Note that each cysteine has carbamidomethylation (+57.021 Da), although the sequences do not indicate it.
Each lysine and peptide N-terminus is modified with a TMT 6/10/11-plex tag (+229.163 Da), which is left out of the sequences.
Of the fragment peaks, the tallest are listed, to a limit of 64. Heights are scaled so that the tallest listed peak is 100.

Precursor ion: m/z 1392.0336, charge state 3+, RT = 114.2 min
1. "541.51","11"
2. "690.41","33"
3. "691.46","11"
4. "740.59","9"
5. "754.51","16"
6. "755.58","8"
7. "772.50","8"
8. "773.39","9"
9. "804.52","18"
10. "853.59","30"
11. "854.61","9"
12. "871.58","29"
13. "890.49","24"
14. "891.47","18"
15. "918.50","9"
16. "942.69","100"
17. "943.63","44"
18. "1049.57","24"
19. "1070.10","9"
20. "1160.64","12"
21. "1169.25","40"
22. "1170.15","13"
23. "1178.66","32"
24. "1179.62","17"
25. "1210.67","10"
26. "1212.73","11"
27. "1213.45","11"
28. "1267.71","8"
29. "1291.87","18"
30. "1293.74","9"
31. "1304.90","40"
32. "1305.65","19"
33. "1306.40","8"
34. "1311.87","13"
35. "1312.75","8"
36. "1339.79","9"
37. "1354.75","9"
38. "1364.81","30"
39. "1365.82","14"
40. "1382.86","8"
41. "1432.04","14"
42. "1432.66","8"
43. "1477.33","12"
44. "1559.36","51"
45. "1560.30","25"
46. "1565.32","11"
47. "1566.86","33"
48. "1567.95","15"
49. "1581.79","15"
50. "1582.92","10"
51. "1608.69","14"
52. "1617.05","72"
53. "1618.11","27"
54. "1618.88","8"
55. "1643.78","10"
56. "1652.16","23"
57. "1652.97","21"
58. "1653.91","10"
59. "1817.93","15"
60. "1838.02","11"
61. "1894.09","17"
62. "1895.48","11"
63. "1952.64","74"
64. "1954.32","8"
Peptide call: IVVGSSVAPGNTAPSPSSPTSPTSDATTSLEMNNPHAIPR
Conf.: very strong, 99%
Modifications: only the fixed ones; Theoretical neutral mass: 4173.0851 Da; Precursor mass error: -1.5 ppm; Share of listed intensity explained: 62%; Bond coverage: 17 of 39; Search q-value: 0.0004; Protein match: Protein numb homolog (NUMB, P49757); Position in protein: 224-263
Ions assigned:
- b8, 942.69
- y32²⁺, 1617.05
- y31-H2O²⁺, 1559.36
- b8 isotope, 943.63
- y25²⁺, 1304.90
- y22²⁺, 1169.25
- y6, 690.41
- b15, 1566.86
- y10, 1178.66
- b13-H2O, 1364.81
- b7-H2O, 853.59
- b7, 871.58
- y9, 1049.57
- y7, 804.52
- y10 isotope, 1179.62
- b6-H2O, 754.51
- b15 isotope, 1567.95
- b12, 1311.87
- b3, 541.51
- b18, 1838.02
- y23²⁺, 1212.73
- y6 isotope, 691.46
- b37²⁺, 1895.48
- b11, 1210.67
- b12-H2O, 1293.74
- y13²⁺ or b14²⁺, 740.59
- y20²⁺, 1070.10
- b7-H2O isotope, 854.61
- y8, 918.50
- b6, 772.50
- b6-H2O isotope, 755.58
- b12 isotope, 1312.75
- y28²⁺, 1432.66
- b13, 1382.86

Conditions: This one is from Homo sapiens. The protein sample was treated with trypsin for digestion. Measured on Orbitrap Fusion (CID). Low-resolution MS/MS; allow 0.5 m/z on fragment masses.